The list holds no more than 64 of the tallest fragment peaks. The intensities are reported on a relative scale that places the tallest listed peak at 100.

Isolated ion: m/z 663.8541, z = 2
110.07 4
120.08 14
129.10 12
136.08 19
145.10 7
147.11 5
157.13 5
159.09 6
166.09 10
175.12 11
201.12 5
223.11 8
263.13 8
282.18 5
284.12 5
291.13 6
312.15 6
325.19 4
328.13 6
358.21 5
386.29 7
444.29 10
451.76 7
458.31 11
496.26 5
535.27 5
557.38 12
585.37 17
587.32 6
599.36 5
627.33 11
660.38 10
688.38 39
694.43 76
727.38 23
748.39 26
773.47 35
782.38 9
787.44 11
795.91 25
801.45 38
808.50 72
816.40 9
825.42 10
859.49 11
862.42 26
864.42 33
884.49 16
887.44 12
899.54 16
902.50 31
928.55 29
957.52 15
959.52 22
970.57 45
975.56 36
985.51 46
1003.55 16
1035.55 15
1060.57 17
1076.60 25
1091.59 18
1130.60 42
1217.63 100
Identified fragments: 166.09 [y1], 223.11 [y2], 587.32 [b4], 688.38 [b5], 801.45 [b6], 902.50 [b7], 451.76 [b7²⁺], 1003.55 [b8], 884.49 [b7-H2O], 660.38 [a5], 975.56 [a8], 120.08 [imm. F], 159.09 [imm. W]
Best candidate: IRVW(diox)TITTTGF
Match confidence: highly likely
Formula: C61H95N15O18
Cleavages seen: 7 of 10
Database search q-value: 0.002
Measured neutral mass: 1325.694 Da
Residues whose order the peaks leave open: I1-W4

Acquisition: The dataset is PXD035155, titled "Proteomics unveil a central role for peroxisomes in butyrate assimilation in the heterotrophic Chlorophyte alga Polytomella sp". Species of origin: Polytomella sp. SAG 198.80. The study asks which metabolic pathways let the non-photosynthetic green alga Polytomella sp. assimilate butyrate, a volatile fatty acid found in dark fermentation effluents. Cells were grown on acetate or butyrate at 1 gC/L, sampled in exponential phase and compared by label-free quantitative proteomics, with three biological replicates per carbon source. Recorded for this sample: strain: SAG 198.80; material: cells; medium: HBP medium with butyrate (1 gC/L); time: exponential growth phase. The digestion used trypsin. What were the spectra measured on? Q Exactive HF.